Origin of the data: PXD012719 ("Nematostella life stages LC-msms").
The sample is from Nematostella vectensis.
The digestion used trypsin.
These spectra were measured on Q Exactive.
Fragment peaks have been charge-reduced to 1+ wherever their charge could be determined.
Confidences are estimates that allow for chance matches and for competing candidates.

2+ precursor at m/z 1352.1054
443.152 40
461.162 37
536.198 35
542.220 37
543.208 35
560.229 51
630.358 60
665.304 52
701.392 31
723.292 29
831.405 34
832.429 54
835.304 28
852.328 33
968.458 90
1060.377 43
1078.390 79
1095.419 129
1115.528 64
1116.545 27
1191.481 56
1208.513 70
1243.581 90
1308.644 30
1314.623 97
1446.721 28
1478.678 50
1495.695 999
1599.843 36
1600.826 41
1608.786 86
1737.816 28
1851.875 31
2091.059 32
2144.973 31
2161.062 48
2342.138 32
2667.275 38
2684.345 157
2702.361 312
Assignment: SGNSDVYENEIPGGQYTNLHFQAY, very likely
Modifications: none
Formula: C119H167N31O42
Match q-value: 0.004
Fragment assignments:
443.152 40 b5-H2O
461.162 37 b5
536.198 35 int(YENE)
542.220 37 b6-H2O
543.208 35 b6-NH3
560.229 51 b6
630.358 60 unknown
665.304 52 y5
701.392 31 unknown
723.292 29 b7
831.405 34 unknown
832.429 54 unknown
835.304 28 b8-NH3
852.328 33 b8
968.458 90 unknown
1060.377 43 unknown
1078.390 79 b10-NH3
1095.419 129 b10
1115.528 64 unknown
1116.545 27 unknown
1191.481 56 b11-NH3
1208.513 70 b11
1243.581 90 unknown
1308.644 30 unknown
1314.623 97 unknown
1446.721 28 unknown
1478.678 50 y13-NH3
1495.695 999 y13
1599.843 36 unknown
1600.826 41 unknown
1608.786 86 y14
1737.816 28 y15
1851.875 31 y16
2091.059 32 unknown
2144.973 31 unknown
2161.062 48 unknown
2342.138 32 unknown
2667.275 38 unknown
2684.345 157 unknown
2702.361 312 unknown